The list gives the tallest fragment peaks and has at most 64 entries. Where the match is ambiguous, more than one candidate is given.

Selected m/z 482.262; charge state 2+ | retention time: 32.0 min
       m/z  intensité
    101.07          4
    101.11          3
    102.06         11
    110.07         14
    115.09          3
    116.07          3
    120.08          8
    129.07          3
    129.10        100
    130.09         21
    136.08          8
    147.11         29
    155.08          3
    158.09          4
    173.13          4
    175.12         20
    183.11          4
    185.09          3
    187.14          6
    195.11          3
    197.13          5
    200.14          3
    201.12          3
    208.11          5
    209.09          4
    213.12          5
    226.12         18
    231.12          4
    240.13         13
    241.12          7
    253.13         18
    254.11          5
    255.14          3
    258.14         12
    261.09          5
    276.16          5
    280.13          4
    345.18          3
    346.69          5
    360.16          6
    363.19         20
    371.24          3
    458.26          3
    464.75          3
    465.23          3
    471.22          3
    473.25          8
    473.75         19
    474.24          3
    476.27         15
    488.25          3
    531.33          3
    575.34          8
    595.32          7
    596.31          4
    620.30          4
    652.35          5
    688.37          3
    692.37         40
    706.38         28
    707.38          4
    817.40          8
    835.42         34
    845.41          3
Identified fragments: 101.11 = a1, 102.06 = imm. E, 129.10 = y1-H2O, 130.09 = y1-NH3, 147.11 = y1, 240.13 = b2-H2O, 241.12 = b2-NH3, 258.14 = b2, 276.16 = y2, 345.18 = y3-H2O, 360.16 = internal EMV, 363.19 = y3, 458.26 = y4-H2O, 471.22 = b4-NH3, 473.75 = prec-NH3++, 476.27 = y4, 488.25 = b4, 575.34 = y5, 688.37 = b6, 706.38 = y6, 835.42 = y7
First choice: KEMVLSEK - firm, 99%
Mods: none
Explained intensity: 56%
Backbone bonds with an ion: 7 of 7
Protein's organism: Mus musculus
Measured neutral mass: 962.509 Da
Residues whose order the peaks leave open: none

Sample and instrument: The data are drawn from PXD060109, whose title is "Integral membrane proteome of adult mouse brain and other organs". The sample material stems from Mus musculus. Sample details: genotype: wild type; material: intestine; extract: integral membrane fraction (carbonate-extracted); time: adult. Enzyme used for proteolysis: trypsin.